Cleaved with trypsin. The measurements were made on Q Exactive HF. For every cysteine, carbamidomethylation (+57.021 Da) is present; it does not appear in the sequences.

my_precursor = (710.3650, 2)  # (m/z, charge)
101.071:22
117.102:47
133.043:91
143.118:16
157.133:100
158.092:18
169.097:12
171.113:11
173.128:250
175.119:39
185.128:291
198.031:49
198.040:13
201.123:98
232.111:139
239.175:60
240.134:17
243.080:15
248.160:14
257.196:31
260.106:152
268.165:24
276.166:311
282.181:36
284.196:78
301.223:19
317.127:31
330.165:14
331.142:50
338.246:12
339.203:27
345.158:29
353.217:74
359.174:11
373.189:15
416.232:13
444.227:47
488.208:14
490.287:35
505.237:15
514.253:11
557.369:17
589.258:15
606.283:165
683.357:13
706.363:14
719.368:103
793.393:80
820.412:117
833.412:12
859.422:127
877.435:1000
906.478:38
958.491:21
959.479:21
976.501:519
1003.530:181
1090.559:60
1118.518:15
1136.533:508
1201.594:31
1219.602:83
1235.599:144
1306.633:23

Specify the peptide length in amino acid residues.
Number of residues: 13.

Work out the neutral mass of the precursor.
Take the m/z, subtract 1.00728, multiply what remains by 2, and you get 1418.715 Da.

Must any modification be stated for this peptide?
Modifications to report: none.

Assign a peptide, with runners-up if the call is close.
IAVCVGTITNDTR (0.99)

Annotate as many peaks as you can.
imm. C(cam) = 133.043 | internal AV-CO = 143.118 | a2+ = 157.133 | y1-NH3+ = 158.092 | internal AV = 171.113 | y1+ = 175.119 | b2+ = 185.128 | internal VC-CO = 232.111 | internal VC = 260.106 | y2+ = 276.166 | b3+ = 284.196 | internal CVG = 317.127 | internal AVC = 331.142 | internal VCV = 359.174 | a4+ = 416.232 | b4+ = 444.227 | y4-NH3+ = 488.208 | y4+ = 505.237 | y5-NH3+ = 589.258 | y5+ = 606.283 | b7-H2O+ = 683.357 | y6+ = 719.368 | y7+ = 820.412 | y8-H2O+ = 859.422 | y8+ = 877.435 | y9-H2O+ = 958.491 | y9-NH3+ = 959.479 | y9+ = 976.501 | y10-H2O+ = 1118.518 | y10+ = 1136.533 | y11+ = 1235.599 | y12+ = 1306.633

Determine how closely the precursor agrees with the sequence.
Since the calculated m/z is 710.3667, the error works out to -2.3 ppm.